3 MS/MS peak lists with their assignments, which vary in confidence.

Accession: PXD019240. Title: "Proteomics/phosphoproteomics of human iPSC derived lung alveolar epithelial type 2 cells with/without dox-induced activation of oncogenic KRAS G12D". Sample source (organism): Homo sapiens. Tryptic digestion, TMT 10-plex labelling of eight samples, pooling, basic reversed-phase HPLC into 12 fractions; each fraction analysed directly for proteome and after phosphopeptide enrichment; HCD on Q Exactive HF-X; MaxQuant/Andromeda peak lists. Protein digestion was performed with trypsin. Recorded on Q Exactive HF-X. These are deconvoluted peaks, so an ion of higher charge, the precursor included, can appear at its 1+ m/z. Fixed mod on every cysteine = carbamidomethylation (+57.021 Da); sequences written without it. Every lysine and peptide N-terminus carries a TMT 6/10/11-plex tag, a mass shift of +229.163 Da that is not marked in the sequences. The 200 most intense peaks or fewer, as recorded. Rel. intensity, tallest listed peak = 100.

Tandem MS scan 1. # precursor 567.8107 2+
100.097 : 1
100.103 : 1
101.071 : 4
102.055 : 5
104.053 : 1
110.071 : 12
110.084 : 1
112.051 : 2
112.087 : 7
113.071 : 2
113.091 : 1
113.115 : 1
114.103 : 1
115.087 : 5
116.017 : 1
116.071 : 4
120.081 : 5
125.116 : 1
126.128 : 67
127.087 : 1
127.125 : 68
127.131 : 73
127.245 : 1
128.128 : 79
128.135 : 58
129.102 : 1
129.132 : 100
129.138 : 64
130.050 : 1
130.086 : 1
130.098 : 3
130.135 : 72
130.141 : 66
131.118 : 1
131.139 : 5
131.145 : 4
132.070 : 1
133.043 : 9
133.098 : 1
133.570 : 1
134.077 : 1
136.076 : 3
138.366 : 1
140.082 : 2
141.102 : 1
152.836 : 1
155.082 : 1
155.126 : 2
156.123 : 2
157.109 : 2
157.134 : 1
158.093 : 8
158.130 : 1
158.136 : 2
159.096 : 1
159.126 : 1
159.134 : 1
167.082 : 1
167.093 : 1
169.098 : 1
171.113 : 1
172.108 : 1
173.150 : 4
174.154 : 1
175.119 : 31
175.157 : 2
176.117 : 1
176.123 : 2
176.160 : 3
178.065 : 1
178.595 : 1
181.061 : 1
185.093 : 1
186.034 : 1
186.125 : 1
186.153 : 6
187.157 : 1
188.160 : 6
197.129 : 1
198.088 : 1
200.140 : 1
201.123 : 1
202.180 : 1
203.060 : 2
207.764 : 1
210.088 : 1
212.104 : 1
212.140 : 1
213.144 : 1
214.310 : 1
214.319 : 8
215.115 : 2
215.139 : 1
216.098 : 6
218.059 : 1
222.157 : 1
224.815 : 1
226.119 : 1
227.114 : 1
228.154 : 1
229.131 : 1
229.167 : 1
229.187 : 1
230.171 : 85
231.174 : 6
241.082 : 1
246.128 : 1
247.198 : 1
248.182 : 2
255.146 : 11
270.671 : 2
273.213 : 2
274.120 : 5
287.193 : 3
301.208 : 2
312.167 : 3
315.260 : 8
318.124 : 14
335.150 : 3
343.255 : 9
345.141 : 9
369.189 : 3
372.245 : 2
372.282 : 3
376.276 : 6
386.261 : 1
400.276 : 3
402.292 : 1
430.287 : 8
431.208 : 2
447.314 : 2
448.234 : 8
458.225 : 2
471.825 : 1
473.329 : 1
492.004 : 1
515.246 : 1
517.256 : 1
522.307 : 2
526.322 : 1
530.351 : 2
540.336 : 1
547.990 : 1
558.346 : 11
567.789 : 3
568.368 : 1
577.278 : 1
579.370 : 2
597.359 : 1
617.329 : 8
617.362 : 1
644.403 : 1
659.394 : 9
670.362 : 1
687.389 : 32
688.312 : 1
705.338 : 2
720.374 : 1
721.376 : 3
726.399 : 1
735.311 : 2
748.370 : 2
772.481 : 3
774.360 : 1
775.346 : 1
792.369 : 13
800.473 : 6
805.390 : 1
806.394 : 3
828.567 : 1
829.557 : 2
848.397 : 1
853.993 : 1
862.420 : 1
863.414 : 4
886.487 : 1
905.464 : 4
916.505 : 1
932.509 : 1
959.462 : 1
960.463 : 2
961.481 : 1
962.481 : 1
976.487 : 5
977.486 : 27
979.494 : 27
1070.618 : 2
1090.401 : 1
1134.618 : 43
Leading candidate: LSQEICR
Certainty: moderate, 75%
Labelled peaks:
ion	m/z
immonium Q	101.071
immonium E	102.055
immonium R-NH3	112.087
immonium R-NH3 isotope	113.091
reporter	126.128
reporter	127.125
reporter	127.131
reporter	128.128
reporter	128.135
reporter	129.132
reporter	129.138
reporter	130.135
reporter	130.141
reporter	131.139
reporter	131.145
immonium C(cam)	133.043
y1-H2O	157.109
y1-NH3	158.093
y1-NH3 isotope	159.096
y1	175.119
y1 isotope	176.123
whole tag	230.171
whole tag isotope	231.174
a1	315.260
y2-NH3	318.124
y2	335.150
b1	343.255
internal SQE	345.141
a2	402.292
b2	430.287
y3-NH3	431.208
y3	448.234
internal SQEI	458.225
a3	530.351
b3-H2O	540.336
b3	558.346
y4	577.278
a4	659.394
b4-NH3	670.362
b4	687.389
y5-NH3	688.312
y5	705.338
a5	772.481
y6-H2O	774.360
y6-NH3	775.346
y6	792.369
b5	800.473
precursor	1134.618

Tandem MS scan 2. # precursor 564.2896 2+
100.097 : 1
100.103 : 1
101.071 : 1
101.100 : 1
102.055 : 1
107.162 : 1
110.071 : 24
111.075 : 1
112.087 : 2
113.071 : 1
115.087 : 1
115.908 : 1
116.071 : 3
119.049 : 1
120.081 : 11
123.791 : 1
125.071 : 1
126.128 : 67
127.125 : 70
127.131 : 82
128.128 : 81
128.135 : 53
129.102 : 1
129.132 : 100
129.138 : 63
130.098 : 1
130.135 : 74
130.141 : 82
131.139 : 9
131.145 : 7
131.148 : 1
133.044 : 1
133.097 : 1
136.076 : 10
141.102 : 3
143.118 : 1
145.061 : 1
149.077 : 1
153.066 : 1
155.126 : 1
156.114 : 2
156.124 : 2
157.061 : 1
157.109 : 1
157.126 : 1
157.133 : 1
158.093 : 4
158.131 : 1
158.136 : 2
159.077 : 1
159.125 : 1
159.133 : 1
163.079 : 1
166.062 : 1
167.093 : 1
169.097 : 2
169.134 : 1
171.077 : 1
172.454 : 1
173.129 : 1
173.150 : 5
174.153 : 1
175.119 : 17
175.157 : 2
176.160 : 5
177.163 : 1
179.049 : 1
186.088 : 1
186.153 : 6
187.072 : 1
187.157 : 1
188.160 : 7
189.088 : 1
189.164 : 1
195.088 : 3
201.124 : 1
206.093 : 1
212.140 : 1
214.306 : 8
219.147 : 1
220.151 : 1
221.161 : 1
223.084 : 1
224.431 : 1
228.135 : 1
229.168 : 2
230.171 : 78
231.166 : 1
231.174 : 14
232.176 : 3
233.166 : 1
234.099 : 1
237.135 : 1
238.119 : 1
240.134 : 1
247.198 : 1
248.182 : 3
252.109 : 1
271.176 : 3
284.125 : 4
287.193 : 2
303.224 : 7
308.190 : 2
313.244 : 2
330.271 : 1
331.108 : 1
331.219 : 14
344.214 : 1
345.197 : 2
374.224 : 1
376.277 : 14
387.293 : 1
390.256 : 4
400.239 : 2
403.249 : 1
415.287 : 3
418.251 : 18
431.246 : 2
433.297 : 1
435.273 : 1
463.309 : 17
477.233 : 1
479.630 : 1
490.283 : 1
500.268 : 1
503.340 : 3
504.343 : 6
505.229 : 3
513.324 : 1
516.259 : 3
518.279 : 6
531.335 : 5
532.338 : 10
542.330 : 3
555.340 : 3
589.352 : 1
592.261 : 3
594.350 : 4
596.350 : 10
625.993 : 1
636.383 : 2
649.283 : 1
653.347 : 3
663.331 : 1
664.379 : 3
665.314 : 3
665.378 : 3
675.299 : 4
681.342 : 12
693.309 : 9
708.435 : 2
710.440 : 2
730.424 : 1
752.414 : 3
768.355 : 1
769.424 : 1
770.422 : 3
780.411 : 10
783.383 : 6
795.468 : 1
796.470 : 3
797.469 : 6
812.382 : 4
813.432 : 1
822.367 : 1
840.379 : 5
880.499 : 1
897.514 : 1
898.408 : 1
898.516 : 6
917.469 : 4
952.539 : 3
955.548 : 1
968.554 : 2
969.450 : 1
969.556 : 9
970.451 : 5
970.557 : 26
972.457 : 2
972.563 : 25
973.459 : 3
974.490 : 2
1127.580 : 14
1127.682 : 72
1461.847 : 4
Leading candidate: DCSTFLR
Certainty: moderate, 65%
Labelled peaks:
ion	m/z
immonium R-NH3	112.087
immonium F	120.081
reporter	126.128
reporter	127.125
reporter	127.131
reporter	128.128
reporter	128.135
reporter	129.132
reporter	129.138
reporter	130.135
reporter	130.141
reporter	131.139
reporter	131.145
reporter	131.148
immonium C(cam)	133.044
y1-H2O	157.109
y1-NH3	158.093
y1	175.119
whole tag	230.171
whole tag isotope	231.174
whole tag 2nd isotope	232.176
y2-NH3	271.176
b1	345.197
y3	435.273
a2	477.233
b2	505.229
b3	592.261
a4	665.314
b4-H2O	675.299
b4	693.309
y6	783.383
a5	812.382
b5-H2O	822.367
b5	840.379
precursor	1127.580

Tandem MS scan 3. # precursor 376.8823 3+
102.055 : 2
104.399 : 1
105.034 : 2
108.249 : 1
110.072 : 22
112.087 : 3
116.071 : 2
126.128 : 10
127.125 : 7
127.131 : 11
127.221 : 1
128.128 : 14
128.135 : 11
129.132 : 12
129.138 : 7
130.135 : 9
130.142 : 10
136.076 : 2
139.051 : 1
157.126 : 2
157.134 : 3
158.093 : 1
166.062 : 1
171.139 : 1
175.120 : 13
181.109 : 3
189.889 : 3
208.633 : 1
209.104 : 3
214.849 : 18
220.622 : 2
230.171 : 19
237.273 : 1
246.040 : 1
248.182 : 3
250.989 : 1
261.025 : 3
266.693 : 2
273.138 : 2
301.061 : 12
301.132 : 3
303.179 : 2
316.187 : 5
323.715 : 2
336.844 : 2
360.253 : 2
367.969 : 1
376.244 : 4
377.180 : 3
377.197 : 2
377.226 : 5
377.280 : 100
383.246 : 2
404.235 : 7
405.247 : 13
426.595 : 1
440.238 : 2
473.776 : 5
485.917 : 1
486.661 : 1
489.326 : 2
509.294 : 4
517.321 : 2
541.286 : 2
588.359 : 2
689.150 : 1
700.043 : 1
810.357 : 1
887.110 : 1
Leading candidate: SSLATHQR
Certainty: moderate, 80%
Labelled peaks:
ion	m/z
immonium H	110.072
immonium R-NH3	112.087
reporter	126.128
reporter	127.125
reporter	127.131
reporter	128.128
reporter	128.135
reporter	129.132
reporter	129.138
reporter	130.135
reporter	130.142
y1-NH3	158.093
y1	175.120
y3(2+)	220.622
whole tag	230.171
y2	303.179
b2	404.235
y3	440.238
a3	489.326
b3	517.321
y4	541.286
b4	588.359